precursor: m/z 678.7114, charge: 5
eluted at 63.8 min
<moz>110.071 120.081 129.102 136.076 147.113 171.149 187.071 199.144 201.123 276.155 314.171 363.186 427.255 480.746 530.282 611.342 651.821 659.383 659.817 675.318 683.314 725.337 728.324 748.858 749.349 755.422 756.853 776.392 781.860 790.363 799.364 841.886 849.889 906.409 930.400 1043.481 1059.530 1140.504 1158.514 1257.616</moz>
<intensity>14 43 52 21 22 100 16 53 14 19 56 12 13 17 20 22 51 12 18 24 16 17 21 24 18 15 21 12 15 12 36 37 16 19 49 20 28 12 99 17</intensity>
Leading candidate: RAFVHWYVGEGM[Oxidation]EEGEFSEAREDMAALEK (low) or RAFVHWYVGEGMEEGEFSEAREDM[Oxidation]AALEK (low)
Peak annotations, taking the likeliest candidate: 110.071 -> immonium H, 120.081 -> immonium F, 129.102 -> y1-H2O, 136.076 -> immonium Y, 147.113 -> y1, 276.155 -> y2, 480.746 -> b7^2, 530.282 -> b8^2, 611.342 -> b5, 651.821 -> b11^2, 675.318 -> y12^2, 725.337 -> b12^2, 748.858 -> y13^2, 841.886 -> y15^2, 906.409 -> y8
Likely also present: VVDLMAYMASKE (2+), giving 199.144 -> b2, 314.171 -> b3, 363.186 -> y3, 427.255 -> b4, 728.324 -> y6, 799.364 -> y7, 930.400 -> y8, 1043.481 -> y9, 1158.514 -> y10

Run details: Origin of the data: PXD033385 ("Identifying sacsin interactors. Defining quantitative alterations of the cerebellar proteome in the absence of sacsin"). The study covers Homo sapiens and Mus musculus. Conditions of this sample: strain: C57BL/6; material: cerebellum; genotype: wild type; extract: whole tissue lysate (8 M urea); method: Orbitrap Exploris 480. Digestion: trypsin. Fragmentation mode: HCD.